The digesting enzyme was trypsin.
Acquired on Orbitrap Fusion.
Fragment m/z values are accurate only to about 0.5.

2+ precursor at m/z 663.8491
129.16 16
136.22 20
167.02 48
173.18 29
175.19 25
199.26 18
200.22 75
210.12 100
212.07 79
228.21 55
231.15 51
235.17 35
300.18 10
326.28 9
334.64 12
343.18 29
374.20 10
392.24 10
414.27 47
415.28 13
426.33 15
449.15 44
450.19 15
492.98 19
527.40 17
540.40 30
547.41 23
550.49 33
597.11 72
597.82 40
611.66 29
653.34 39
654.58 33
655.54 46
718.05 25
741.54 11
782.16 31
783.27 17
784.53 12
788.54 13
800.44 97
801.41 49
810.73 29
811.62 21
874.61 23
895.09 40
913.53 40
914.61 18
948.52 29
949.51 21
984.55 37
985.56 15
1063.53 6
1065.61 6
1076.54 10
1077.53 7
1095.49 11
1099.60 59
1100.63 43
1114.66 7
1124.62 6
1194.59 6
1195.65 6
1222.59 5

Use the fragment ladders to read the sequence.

The precursor's neutral mass is 1325.684 Da, given m/z 663.8491 and charge 2+.

y ladder (C-terminus first), start = water + proton (19.018):
y1 175.19: +156.17 = R
y3 426.33: +251.14 = a mass that would fit H + N
y4 540.40: +114.07 = N
y5 653.34: +112.94 = L/I
y6 800.44: +147.10 = F
y7 913.53: +113.09 = L/I
y8 984.55: +71.02 = A
y9 1099.60: +115.05 = D
MH+ minus the last y ion: 227.09 = a mass that would fit A + R, or K/Q + V, or L/I + N

b series, N-terminal residue first, counted from a proton (1.007):
b2 228.21: +227.20 = a mass that would fit A + R, or K/Q + V, or L/I + N
b3 343.18: +114.97 = D
b4 414.27: +71.09 = A
b5 527.40: +113.13 = L/I

That gives <gap 227.20>DALFLN<gap 251.14>R; these steps do not settle the rest. Mass does not tell L from I, so L stands for either.

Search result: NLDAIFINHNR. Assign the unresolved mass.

NL weighs 227.127, for the gap of 227.20.
HN weighs 251.102, for the gap of 251.14.
The peptide's calculated mass is 1325.684 Da.

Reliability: almost certain, 99%
Peak labels: b2-H2O at 210.12, y6 at 800.44, a2 at 200.22, y9 at 1099.60, b2 at 228.21, y6 13C at 801.41, b4 at 414.27, y9 13C at 1100.63, y7 at 913.53, y5 at 653.34, y8 at 984.55, y9++ at 550.49, y4 at 540.40, b3 at 343.18, y1 at 175.19, y8++ at 492.98, y7 13C at 914.61, b5 at 527.40, y8 13C at 985.56, y3 at 426.33, b4 13C at 415.28, b3-NH3 at 326.28, a10 at 1124.62, y10-NH3 at 1195.65, y10-H2O at 1194.59